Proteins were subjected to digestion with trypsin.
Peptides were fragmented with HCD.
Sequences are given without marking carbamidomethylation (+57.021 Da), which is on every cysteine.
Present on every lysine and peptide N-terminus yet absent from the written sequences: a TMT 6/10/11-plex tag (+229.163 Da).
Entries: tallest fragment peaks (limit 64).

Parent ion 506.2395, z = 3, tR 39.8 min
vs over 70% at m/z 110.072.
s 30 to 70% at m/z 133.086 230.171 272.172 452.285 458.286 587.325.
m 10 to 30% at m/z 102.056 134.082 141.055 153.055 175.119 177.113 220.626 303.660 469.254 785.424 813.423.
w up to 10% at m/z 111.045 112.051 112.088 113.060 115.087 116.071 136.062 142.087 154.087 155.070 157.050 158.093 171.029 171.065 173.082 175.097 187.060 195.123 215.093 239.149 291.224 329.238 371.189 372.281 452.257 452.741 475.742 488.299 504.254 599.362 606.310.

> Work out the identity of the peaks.
y1 175.119, y2 272.172, b1 329.238, b2 458.286, b3 587.325, b5 813.423, b6(2+) 475.742, b7(2+) 504.254, y1-NH3 158.093, y5-H3PO4 469.254, y6-H3PO4 606.310, y6-H3PO4(2+) 303.660, a5 785.424, immonium E 102.056, immonium H 110.072, immonium R-NH3 112.088, cleaved tag 230.171

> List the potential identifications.
VEEPEHGAS[+79.9663]PR
Probability: 0.99

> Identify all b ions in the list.
b1, b2, b3, b5, b6 and b7.

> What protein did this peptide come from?
Uncharacterized protein FAM241A (Fam241a, Q9CZL2), residues 30 to 40.

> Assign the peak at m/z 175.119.
Peak m/z 175.119 -> y1: the last residue (R), charge 1+.

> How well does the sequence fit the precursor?
Theoretical m/z = 506.2380, thus error = +3.0 ppm.